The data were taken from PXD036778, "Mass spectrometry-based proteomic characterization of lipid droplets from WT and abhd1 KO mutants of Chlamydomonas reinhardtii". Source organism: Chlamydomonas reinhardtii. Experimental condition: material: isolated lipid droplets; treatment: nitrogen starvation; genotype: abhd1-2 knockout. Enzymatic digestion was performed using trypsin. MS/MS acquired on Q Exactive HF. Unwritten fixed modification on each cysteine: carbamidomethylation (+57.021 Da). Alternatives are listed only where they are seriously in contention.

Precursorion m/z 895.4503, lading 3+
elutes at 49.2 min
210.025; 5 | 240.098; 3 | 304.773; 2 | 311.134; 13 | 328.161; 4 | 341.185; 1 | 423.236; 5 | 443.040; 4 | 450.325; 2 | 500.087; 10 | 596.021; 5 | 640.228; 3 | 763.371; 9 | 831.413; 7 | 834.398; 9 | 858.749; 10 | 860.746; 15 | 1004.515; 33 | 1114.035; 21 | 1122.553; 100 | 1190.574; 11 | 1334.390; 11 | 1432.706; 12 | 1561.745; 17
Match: QQALPSQAGAATGANKADGLASGSGATGAR (good, 90%)
Modifications: none | Molecular formula: C108H182N38O42 | Monoisotopic mass: 2683.3274 Da | Error: +0.6 ppm | Matched intensity: 73% | Bonds covered: 8 of 29 | Organism: Chlamydomonas reinhardtii | Order not fixed by the main ion series: Q1-A3, P5-A11, T12-A14, N15-K16, A17-D18, G19-L20, S22-R30
Labelled peaks:
b2-NH3: 240.10
b3-NH3: 311.13
b3: 328.16
b4-H2O: 423.24
y9: 763.37
y19 2+: 831.41
y10: 834.40
y12: 1004.52
y26-NH3 2+: 1114.04
y26 2+: 1122.55
y14: 1190.57
y16: 1432.71